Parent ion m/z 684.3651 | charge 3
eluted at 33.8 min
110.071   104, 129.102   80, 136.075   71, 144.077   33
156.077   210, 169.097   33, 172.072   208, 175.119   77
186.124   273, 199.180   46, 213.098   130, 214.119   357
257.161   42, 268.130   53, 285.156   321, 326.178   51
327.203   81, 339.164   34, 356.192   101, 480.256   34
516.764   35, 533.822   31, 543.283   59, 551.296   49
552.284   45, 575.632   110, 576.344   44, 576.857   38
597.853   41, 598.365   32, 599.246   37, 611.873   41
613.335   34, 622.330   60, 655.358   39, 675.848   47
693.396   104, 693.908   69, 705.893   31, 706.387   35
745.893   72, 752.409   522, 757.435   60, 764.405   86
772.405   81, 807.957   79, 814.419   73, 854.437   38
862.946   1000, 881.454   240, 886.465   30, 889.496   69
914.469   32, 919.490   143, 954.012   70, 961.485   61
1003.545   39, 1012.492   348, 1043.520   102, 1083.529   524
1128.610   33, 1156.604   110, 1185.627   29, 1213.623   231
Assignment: NVIPHAVRDVADAAAAFSAR
Assignment confidence: highly likely
PTMs: none
Chemical formula: C89H143N29O27
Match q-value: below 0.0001
Order not fixed by the main ion series: N1-V2, A6-D12, F17-A19
Identified fragments: 110.071 -> H immonium; 175.119 -> y(1); 186.124 -> a(2); 214.119 -> b(2); 327.203 -> b(3); 480.256 -> y(4); 516.764 -> y(11)-NH3++; 551.296 -> y(5); 575.632 -> y(17)+++; 622.330 -> y(6); 745.893 -> y(15)++; 764.405 -> y(8); 814.419 -> y(16)++; 854.437 -> y(17)-NH3++; 862.946 -> y(17)++; 919.490 -> y(18)++
Probable co-eluting peptide: NGLAMEPVYAFR, 2+, precursor 684.34. Ions: 172.072 -> b(2); 285.156 -> b(3); 356.192 -> b(4); 655.358 -> y(5); 752.409 -> y(6); 881.454 -> y(7); 1012.492 -> y(8); 1083.529 -> y(9)

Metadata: Sample organism: Akkermansia muciniphila ATCC BAA-835. Enzyme: trypsin. Acquired on Orbitrap Exploris 480 with HCD.